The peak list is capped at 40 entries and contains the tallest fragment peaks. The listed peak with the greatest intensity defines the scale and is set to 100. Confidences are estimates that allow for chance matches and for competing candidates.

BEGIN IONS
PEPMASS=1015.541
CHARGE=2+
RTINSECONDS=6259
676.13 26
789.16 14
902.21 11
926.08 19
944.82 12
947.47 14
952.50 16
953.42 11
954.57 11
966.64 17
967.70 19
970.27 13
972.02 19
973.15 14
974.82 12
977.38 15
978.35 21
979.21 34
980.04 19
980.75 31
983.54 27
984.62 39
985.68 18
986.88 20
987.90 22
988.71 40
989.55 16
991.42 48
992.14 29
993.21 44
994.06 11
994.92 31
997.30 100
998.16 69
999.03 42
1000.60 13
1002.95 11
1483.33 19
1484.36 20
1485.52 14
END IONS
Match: TSGVSDPEELLLIMIDAVK
Reliability: toss-up
Assigned peaks:
676.13,y6

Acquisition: The peptides come from proteins digested with trypsin. Method used for fragmentation: CID. Fragment tolerance: 0.5 m/z.